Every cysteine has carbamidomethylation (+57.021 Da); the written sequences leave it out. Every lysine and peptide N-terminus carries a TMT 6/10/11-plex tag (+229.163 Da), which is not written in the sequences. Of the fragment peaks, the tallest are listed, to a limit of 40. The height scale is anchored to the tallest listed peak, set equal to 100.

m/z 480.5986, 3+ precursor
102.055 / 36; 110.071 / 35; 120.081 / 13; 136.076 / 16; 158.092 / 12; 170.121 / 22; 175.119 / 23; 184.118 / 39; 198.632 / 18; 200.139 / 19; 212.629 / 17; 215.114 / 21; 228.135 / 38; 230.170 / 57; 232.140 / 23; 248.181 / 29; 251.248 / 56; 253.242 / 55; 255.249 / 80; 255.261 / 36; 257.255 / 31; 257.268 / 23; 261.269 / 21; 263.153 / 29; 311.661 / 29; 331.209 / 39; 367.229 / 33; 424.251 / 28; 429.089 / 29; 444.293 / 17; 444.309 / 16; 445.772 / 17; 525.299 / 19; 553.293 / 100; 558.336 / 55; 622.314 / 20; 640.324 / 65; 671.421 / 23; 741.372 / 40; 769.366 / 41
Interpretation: HGESELNLVGR 0.99
Mods: only the fixed ones
Elemental formula: C58[13C]4H103N18[15N]O20
Theoretical neutral mass: 1438.7731 Da
Explained intensity: 63%
Neutral mass: 1438.774 Da
Order not shown by the fragments: none
Assignments:
102.055 / 36 "immonium E"; 110.071 / 35 "immonium H"; 120.081 / 13 "none"; 136.076 / 16 "none"; 158.092 / 12 "y1-NH3"; 170.121 / 22 "none"; 175.119 / 23 "y1"; 184.118 / 39 "b1++"; 198.632 / 18 "none"; 200.139 / 19 "internal-LN-CO"; 212.629 / 17 "b2++"; 215.114 / 21 "y2-NH3"; 228.135 / 38 "internal-LN"; 230.170 / 57 "whole tag"; 232.140 / 23 "y2"; 248.181 / 29 "none"; 251.248 / 56 "none"; 253.242 / 55 "none"; 255.249 / 80 "none"; 255.261 / 36 "none"; 257.255 / 31 "none"; 257.268 / 23 "none"; 261.269 / 21 "none"; 263.153 / 29 "none"; 311.661 / 29 "b4-H2O++"; 331.209 / 39 "y3"; 367.229 / 33 "b1"; 424.251 / 28 "b2"; 429.089 / 29 "none"; 444.293 / 17 "y4"; 444.309 / 16 "none"; 445.772 / 17 "none"; 525.299 / 19 "a3"; 553.293 / 100 "b3"; 558.336 / 55 "y5"; 622.314 / 20 "b4-H2O"; 640.324 / 65 "b4"; 671.421 / 23 "y6"; 741.372 / 40 "a5"; 769.366 / 41 "b5"

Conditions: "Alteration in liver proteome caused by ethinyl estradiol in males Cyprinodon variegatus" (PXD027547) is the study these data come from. Sample source (organism): Cyprinodon variegatus. The proteins had been digested by trypsin. Note that the instrument was LTQ Orbitrap Elite.